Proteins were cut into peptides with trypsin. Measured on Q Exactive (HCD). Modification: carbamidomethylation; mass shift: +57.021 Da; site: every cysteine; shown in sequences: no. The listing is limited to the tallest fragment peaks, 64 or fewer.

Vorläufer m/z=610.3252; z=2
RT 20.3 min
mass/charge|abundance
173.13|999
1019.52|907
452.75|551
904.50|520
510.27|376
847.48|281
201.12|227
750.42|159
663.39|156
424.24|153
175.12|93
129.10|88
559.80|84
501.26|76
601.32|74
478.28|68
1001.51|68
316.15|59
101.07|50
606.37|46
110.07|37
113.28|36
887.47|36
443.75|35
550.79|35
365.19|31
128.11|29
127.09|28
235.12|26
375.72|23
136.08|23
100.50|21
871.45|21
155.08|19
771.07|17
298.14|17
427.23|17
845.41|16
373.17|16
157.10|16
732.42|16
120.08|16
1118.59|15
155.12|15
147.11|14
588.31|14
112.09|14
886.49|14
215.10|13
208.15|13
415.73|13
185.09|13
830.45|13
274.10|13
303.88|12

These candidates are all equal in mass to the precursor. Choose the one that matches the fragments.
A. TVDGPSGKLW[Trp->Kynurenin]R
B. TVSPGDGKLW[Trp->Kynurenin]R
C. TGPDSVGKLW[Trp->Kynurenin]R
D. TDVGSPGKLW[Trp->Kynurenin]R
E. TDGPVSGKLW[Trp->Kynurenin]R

Choice A (TVDGPSGKLW[Trp->Kynurenin]R). How many b and y ions does each candidate match? 18 for A, 10 for B, 7 for C, 13 for D and 10 for E.

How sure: good
Peak identities: 175.12 [y1]; 365.19 [y2]; 478.28 [y3]; 606.37 [y4]; 663.39 [y5]; 750.42 [y6]; 375.72 [y6^2+]; 847.48 [y7]; 424.24 [y7^2+]; 904.50 [y8]; 452.75 [y8^2+]; 1019.52 [y9]; 510.27 [y9^2+]; 1118.59 [y10]; 559.80 [y10^2+]; 201.12 [b2]; 316.15 [b3]; 373.17 [b4]; 732.42 [y6-18]; 830.45 [y7-17]; 415.73 [y7-17^2+]; 886.49 [y8-18]; 887.47 [y8-17]; 443.75 [y8-18^2+]; 1001.51 [y9-18]; 501.26 [y9-18^2+]; 550.79 [y10-18^2+]; 298.14 [b3-18]; 173.13 [a2]; 601.32 [p-18^2+]; 127.09 [internal GP-28]; 155.08 [internal GP]; 157.10 [internal PS-28]; 185.09 [internal PS]; 215.10 [internal VD]; 112.09 [Imm-R-17]